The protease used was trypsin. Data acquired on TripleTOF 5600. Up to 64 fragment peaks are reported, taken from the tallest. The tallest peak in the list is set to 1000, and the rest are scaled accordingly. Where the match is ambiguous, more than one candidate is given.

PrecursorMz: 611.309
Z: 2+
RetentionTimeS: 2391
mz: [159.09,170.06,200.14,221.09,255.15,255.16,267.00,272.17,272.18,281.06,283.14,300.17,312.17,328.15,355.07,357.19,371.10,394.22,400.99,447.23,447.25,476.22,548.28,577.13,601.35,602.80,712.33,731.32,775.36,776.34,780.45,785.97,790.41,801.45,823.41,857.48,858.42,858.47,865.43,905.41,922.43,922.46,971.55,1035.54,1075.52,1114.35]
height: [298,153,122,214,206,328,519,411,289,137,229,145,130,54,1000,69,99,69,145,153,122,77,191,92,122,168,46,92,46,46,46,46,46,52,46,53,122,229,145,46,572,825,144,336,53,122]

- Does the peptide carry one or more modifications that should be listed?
  Yes, specifically oxidation on M5.

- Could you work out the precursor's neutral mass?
  From (m/z − 1.00728) × 2 we get 1220.603 Da.

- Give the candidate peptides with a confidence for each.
  - WLGGM(+15.99)LTNWK (very high)

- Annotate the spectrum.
  447.23 y3 | 548.28 y4 | 865.43 y7 | 922.46 y8 | 1035.54 y9 | 300.17 b2 | 357.19 b3 | 1075.52 b9 | 790.41 y6-H2O | 905.41 y8-NH3 | 272.17 a2 | 602.80 prec-NH3²⁺ | 159.09 imm W